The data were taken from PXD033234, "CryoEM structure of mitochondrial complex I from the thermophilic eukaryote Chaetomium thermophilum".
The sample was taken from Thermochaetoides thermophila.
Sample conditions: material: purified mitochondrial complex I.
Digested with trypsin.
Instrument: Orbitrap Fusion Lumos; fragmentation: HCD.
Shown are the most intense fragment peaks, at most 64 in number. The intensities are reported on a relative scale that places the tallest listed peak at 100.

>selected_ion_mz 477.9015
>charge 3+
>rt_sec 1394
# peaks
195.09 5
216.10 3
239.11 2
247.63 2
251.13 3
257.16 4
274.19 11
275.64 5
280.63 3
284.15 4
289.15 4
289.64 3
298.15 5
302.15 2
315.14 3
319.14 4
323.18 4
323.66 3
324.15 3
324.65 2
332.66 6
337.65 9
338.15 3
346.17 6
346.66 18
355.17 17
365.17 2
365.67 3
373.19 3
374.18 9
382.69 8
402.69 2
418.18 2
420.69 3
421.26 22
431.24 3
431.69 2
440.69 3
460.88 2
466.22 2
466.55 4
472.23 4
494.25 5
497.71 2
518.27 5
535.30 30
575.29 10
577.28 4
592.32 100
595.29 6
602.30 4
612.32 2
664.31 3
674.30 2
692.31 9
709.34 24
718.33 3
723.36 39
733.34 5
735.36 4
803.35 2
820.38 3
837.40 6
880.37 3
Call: KGHGNTNMGNFVR (prob. 0.99)
PTMs: none
Error: -0.7 ppm
Bond coverage: 8 of 12
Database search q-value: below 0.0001
Source protein: Glucosidase 2 subunit beta (CTHT_0046400, G0S9M2)
Residues: 462-474
Neutral mass: 1430.683 Da
Residues whose order the peaks leave open: K1-H3, G4-N5, V12-R13
Fragment assignments: y5 = 592.32, y6 = 723.36, y4 = 535.30, b7 = 709.34, y3 = 421.26, b7-NH3²⁺ = 346.66, b7²⁺ = 355.17, y2 = 274.19, y5-NH3 = 575.29, b7-NH3 = 692.31, y7 = 837.40, b7-H2O²⁺ = 346.17, b6 = 595.29, y4-NH3 = 518.27, b6²⁺ = 298.15, int GH = 195.09, b5 = 494.25, b6-H2O = 577.28, b3 = 323.18, int GNF = 319.14, y2-NH3 = 257.16, precursor-NH3³⁺ = 472.23, b6-H2O²⁺ = 289.15, y7-NH3 = 820.38, b9-NH3 = 880.37, int NT = 216.10, b9-NH3²⁺ = 440.69, b8²⁺ = 420.69, b6-NH3²⁺ = 289.64, b10-NH3²⁺ = 497.71, b5-NH3²⁺ = 239.11, b5²⁺ = 247.63